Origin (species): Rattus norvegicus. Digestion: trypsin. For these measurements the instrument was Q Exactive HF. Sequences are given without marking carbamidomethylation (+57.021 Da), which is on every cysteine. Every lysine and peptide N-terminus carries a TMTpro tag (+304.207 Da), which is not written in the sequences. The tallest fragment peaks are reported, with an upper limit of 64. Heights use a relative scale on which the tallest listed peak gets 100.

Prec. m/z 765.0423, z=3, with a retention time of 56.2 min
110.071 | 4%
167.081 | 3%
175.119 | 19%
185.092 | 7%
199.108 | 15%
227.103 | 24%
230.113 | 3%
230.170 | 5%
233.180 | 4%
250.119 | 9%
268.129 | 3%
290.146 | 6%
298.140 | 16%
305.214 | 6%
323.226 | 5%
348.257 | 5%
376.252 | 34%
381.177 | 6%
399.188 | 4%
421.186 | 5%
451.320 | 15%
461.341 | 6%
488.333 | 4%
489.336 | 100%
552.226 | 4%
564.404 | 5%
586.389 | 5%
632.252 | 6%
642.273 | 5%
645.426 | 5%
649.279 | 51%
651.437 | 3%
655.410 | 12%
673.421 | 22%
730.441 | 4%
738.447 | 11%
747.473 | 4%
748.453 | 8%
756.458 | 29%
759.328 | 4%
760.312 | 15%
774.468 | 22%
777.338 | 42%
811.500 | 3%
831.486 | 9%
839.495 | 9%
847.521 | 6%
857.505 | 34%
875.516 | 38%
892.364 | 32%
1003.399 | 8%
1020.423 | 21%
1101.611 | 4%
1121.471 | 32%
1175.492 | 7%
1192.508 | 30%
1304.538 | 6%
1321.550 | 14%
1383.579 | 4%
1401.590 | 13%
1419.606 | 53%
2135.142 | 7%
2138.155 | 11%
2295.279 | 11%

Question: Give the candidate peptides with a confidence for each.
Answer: ALPSTTPEATQDQPMMDR, probability 99%

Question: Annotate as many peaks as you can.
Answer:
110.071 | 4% none
167.081 | 3% int(PS-18)
175.119 | 19% y1
185.092 | 7% int(PS)
199.108 | 15% int(TP)
227.103 | 24% int(PE)
230.113 | 3% int(TQ)
230.170 | 5% none
233.180 | 4% none
250.119 | 9% none
268.129 | 3% none
290.146 | 6% y2
298.140 | 16% int(PEA)
305.214 | 6% cleaved tag
323.226 | 5% none
348.257 | 5% a1
376.252 | 34% b1
381.177 | 6% none
399.188 | 4% int(TPEA)
421.186 | 5% y3
451.320 | 15% none
461.341 | 6% a2
488.333 | 4% none
489.336 | 100% b2
552.226 | 4% y4
564.404 | 5% none
586.389 | 5% b3
632.252 | 6% y5-17
642.273 | 5% int(PEATQD)
645.426 | 5% a4
649.279 | 51% y5
651.437 | 3% none
655.410 | 12% b4-18
673.421 | 22% b4
730.441 | 4% none
738.447 | 11% none
747.473 | 4% none
748.453 | 8% none
756.458 | 29% b5-18
759.328 | 4% y6-18
760.312 | 15% y6-17
774.468 | 22% b5
777.338 | 42% y6
811.500 | 3% none
831.486 | 9% none
839.495 | 9% none
847.521 | 6% a6
857.505 | 34% b6-18
875.516 | 38% b6
892.364 | 32% y7
1003.399 | 8% y8-17
1020.423 | 21% y8
1101.611 | 4% b8
1121.471 | 32% y9
1175.492 | 7% y10-17
1192.508 | 30% y10
1304.538 | 6% none
1321.550 | 14% y11
1383.579 | 4% none
1401.590 | 13% none
1419.606 | 53% none
2135.142 | 7% none
2138.155 | 11% none
2295.279 | 11% none

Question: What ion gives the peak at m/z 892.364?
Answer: The peak at m/z 892.364 comes from y7, that is, the last 7 residues (DQPMMDR), charge 1+.

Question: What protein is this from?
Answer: Transforming, acidic coiled-coil containing protein 1 (Tacc1, A0ABK0LGK2), residues 198 to 215.

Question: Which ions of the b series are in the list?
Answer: b1, b2, b3, b4, b5, b6 and b8.